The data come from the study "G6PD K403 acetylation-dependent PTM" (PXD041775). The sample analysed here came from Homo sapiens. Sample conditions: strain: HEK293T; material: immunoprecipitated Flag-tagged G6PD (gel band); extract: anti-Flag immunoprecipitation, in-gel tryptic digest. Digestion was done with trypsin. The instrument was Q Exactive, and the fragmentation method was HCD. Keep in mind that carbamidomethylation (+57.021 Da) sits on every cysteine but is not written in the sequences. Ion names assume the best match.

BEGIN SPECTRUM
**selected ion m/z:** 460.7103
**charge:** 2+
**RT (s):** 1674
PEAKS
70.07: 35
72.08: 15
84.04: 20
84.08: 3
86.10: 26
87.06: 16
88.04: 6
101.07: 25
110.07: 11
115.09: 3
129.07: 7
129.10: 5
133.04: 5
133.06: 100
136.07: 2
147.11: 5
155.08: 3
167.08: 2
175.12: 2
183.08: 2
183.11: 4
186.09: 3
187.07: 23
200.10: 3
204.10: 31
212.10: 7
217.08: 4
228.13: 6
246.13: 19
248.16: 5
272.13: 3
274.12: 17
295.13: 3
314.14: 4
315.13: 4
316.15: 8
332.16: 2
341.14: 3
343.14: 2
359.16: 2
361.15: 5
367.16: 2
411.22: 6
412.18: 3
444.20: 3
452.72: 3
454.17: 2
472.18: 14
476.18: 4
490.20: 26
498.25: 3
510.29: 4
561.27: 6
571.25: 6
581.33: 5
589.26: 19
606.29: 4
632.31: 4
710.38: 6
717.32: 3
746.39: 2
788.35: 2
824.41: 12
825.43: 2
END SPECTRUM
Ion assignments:
mz,ion
133.06,y1 +N
204.10,y2 +A
332.16,y3 +Q
274.12,b2 +CI
361.15,b3 +S
490.20,b4 +E
589.26,b5 +V
717.32,b6 +Q
788.35,b7 +A
186.09,y2-H2O
187.07,y2-NH3
314.14,y3-H2O
315.13,y3-NH3
343.14,b3-H2O
472.18,b4-H2O
571.25,b5-H2O
133.04,a1
246.13,a2
561.27,a5
200.10,int. QA
217.08,int. SE
228.13,int. VQ
316.15,int. SEV
72.08,imm V
84.04,imm E-H2O
86.10,imm L/I
87.06,imm N
101.07,imm Q
Best match: CISEVQAN
Confidence in the match: 99%
Modifications: only the fixed ones
Calculated mass: 919.4069 Da
Error: -1.0 ppm
Share of listed intensity explained: 70%
Bonds covered: 6 of 7
Protein match: Glucose-6-phosphate 1-dehydrogenase (G6PD, P11413)
Location: 294-301
Organism: Homo sapiens
Neutral mass: 919.406 Da
Specificity: one end was not made by the enzyme
Residues the ladder does not order: C1-I2